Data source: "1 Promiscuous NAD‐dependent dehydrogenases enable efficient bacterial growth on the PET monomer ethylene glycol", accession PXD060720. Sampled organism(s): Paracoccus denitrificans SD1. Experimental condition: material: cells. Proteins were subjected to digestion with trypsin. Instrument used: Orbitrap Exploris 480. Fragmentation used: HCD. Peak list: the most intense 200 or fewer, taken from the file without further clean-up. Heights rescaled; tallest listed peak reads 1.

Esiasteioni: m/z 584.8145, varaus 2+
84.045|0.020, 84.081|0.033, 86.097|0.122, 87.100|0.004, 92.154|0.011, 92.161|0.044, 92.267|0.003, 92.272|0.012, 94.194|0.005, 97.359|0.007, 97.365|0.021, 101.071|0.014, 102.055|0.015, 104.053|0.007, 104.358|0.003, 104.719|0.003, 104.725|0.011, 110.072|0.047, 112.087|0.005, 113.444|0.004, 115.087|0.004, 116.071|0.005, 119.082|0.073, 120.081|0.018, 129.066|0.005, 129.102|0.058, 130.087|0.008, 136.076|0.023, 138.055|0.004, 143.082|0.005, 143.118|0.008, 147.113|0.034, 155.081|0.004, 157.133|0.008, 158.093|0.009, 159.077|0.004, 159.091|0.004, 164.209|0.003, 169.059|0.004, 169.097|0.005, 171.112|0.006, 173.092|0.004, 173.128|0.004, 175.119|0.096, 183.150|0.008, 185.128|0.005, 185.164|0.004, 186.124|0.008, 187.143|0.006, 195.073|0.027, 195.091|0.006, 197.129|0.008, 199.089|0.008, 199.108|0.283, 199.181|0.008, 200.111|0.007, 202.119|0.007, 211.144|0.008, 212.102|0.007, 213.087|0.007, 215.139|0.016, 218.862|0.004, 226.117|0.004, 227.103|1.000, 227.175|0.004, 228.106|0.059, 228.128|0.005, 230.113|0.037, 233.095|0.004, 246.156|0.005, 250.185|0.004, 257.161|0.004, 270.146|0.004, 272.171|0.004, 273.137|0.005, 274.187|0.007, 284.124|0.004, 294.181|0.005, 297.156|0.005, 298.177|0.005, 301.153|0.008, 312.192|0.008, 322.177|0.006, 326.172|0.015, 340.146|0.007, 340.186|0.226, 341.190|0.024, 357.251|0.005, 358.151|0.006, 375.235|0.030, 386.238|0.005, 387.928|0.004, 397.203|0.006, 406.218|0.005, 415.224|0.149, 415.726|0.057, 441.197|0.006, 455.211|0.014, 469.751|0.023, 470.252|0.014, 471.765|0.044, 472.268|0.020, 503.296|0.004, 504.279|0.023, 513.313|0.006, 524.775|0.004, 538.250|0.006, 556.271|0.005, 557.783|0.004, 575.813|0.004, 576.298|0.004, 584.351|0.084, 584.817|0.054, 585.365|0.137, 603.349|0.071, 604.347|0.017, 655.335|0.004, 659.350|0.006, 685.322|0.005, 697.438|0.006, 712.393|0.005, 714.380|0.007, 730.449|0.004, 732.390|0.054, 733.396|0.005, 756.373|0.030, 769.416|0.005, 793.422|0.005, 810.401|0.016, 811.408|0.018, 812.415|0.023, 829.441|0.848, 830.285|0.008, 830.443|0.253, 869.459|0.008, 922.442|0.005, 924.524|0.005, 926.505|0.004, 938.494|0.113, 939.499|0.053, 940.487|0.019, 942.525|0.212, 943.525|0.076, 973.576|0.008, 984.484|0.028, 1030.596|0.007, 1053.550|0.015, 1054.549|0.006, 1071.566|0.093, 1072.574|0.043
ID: PELPEVETVR, secure
Monoisotopic mass: 1167.6136 Da; Matched intensity: 74%; Taxon: Paracoccus denitrificans; Observed mass: 1167.614 Da
Peak annotations: 227.103 (b2); 829.441 (y7); 199.108 (a2); 830.443 (y7 iso1); 340.186 (b3); 942.525 (y8); 415.224 (y7 2+); 86.097 (Imm-L/I); 175.119 (y1); 1071.566 (y9); 943.525 (y8 iso1); 603.349 (y5); 228.106 (b2 iso1); 415.726 (y7 2+ iso1); 732.390 (y6); 584.817 (parent 2+); 471.765 (y8 2+); 1072.574 (y9 iso1); 375.235 (y3); 341.190 (b3 iso1); 504.279 (y4); 812.415 (y7-NH3); 84.045 (Imm-E-H2O); 472.268 (y8 2+ iso1); 604.347 (y5 iso1); 102.055 (Imm-E); 1053.550 (y9-H2O); 326.172 (int. PEV); 455.211 (int. PEVE); 158.093 (y1-NH3); 312.192 (a3); 183.150 (int. LP-CO); 211.144 (int. LP); 274.187 (y2); 200.111 (a2 iso1); 714.380 (y6-H2O); 322.177 (b3-H2O); 1054.549 (y9-H2O iso1); 406.218 (y7-H2O 2+); 733.396 (y6 iso1); 112.087 (Imm-R-NH3); 576.298 (parent-NH3 2+); 575.813 (parent-H2O 2+); 257.161 (y2-NH3); 87.100 (Imm-L/I iso1)